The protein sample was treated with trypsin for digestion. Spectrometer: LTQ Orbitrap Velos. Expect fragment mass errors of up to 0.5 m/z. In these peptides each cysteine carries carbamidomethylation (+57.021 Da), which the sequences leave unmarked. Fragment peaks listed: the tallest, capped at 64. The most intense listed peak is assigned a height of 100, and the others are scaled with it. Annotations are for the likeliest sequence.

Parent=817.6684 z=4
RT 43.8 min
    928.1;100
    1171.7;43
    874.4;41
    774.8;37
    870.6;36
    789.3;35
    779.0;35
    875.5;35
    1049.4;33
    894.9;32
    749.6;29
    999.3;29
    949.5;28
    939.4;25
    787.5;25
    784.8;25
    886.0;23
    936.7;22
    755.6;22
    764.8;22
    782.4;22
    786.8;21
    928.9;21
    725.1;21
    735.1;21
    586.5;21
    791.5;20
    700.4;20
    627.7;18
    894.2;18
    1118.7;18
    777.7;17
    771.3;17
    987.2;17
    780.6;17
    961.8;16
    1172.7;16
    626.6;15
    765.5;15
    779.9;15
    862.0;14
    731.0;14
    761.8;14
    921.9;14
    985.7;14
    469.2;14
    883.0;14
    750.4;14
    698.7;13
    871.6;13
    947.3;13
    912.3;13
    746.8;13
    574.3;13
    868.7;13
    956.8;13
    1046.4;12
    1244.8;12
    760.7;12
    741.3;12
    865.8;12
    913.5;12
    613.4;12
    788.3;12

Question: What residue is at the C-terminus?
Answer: The residue is arginine (R).

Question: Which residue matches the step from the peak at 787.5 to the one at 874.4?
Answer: Difference 86.9, in line with serine (S) (residue mass 87.0).

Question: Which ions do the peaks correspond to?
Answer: b6-H2O (469.2) | y5 (613.4) | y6 (700.4) | y14^2+ (749.6) | b9 (782.4) | y7 (787.5) | y16^2+ (870.6) | y8 (874.4) | b17^2+ or b26^3+ (886.0) | y25^3+ (928.1) | b18^2+ (936.7) | y17^2+ (939.4) | y19^2+ (1046.4) | b20^2+ (1049.4) | y11 (1171.7) | y11 isotope (1172.7)

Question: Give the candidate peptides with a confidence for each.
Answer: DGTGGVTGHFTFTLHLETPKPSISSSNLNPR (high)

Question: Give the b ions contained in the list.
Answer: b9, b18 and b20.